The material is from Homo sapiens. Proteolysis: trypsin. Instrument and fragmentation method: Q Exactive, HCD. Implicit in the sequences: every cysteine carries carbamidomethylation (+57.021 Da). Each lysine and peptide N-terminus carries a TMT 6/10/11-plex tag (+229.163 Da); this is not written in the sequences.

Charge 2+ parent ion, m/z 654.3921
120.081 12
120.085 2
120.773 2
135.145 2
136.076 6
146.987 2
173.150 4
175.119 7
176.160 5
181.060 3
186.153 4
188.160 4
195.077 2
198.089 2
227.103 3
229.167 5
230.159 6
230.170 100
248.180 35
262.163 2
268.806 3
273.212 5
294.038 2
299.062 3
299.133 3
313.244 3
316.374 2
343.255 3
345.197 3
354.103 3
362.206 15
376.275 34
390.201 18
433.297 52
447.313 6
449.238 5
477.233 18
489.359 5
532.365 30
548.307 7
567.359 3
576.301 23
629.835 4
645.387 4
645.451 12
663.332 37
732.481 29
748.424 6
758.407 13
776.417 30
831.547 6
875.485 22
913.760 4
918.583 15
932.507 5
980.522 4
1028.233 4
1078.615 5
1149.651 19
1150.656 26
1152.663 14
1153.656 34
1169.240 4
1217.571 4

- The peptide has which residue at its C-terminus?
  Lysine, written K.

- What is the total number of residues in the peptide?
  The peptide is 8 residues long.

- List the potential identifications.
  CSVSLVGK, 99%

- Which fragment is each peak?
  376.275 → y1
433.297 → y2
532.365 → y3
645.451 → y4
732.481 → y5
831.547 → y6
918.583 → y7
390.201 → b1
477.233 → b2
576.301 → b3
663.332 → b4
776.417 → b5
875.485 → b6
932.507 → b7
758.407 → b5-H2O
362.206 → a1
449.238 → a2
548.307 → a3
748.424 → a5
645.387 → prec-H2O^2
230.170 → tag ion